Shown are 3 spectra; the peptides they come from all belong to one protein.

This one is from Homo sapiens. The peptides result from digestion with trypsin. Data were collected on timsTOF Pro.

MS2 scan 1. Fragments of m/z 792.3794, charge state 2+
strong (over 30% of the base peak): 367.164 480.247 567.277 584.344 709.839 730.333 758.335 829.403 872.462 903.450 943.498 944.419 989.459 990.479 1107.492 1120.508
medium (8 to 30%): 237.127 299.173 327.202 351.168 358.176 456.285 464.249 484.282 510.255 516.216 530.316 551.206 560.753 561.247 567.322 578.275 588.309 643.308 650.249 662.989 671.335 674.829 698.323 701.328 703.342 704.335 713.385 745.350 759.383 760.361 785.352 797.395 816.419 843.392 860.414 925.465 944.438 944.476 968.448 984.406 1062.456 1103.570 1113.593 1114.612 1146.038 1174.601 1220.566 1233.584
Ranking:
- KDVLQEM[+15.9949]EMLNAF (confidence 0.99)
Interpreted peaks: 237.127 y2 | 299.173 LNA internal | 351.168 y3 | 456.285 b4 | 464.249 y4 | 560.753 b9^2 | 567.322 b5-17 | 578.275 y5-17 | 584.344 b5 | 701.328 b12-17^2 | 709.839 b12^2 | 713.385 b6 | 843.392 b7-17 | 860.414 b7 | 925.465 b8-64 | 989.459 b8 | 1120.508 b9 | 1233.584 b10

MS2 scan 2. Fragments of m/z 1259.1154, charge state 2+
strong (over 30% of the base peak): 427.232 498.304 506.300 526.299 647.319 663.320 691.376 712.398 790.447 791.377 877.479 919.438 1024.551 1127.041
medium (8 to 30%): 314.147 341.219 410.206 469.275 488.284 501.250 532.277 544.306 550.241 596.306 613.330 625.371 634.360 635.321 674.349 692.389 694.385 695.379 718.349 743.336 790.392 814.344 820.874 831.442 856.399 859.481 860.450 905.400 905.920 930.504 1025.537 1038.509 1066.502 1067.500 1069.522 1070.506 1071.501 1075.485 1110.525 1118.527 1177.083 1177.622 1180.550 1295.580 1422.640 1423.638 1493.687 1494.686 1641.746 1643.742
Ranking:
- MAAEFIQQFNNQAFSVGQQLVF (confidence 0.99)
Interpreted peaks: 314.147 NQA internal | 341.219 QLV internal | 427.232 GQQL internal | 469.275 QQLV internal | 506.300 y4 | 550.241 b5 | 634.360 y5 | 635.321 a6 | 663.320 b6 | 674.349 y6-17 | 691.376 y6 | 790.447 y7 | 791.377 b7 | 860.450 y8-17 | 877.479 y8 | 919.438 b8 | 1024.551 y9 | 1038.509 a9 | 1066.502 b9 | 1067.500 b9 iso1 | 1180.550 b10 | 1422.640 b12 | 1423.638 b12 iso1 | 1493.687 b13

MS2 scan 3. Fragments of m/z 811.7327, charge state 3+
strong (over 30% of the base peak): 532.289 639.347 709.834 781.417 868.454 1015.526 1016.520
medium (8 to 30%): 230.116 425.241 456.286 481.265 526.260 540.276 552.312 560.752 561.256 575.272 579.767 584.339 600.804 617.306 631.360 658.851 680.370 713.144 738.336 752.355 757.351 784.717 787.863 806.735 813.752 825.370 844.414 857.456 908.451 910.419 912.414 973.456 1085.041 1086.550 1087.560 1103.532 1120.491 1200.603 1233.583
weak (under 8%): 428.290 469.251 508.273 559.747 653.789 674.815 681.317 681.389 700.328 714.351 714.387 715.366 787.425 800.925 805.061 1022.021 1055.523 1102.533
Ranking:
- KDVLQEMEM[+15.9949]LNAFSTTIHVPN (confidence 0.98)
Interpreted peaks: 230.116 y2 | 456.286 b4 | 508.273 y9^2 | 560.752 b9^2 | 584.339 b5 | 600.804 y11^2 | 617.306 b10^2 | 680.370 y6 | 709.834 b12^2 | 781.417 y7 | 844.414 b7 | 868.454 y8 | 973.456 b8 | 1015.526 y9 | 1016.520 y9 iso1 | 1086.550 y10 | 1102.533 b19^2 | 1120.491 b9 | 1200.603 y11 | 1233.583 b10

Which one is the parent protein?
Vesicle-fusing ATPase (NSF, P46459).

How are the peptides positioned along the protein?
MAAEFIQQFNNQAFSVGQQLVF (117-138), KDVLQEMEMLNAF (649-661), KDVLQEMEMLNAFSTTIHVPN (649-669).

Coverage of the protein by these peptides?
Coverage = 43/744 residues = 6%.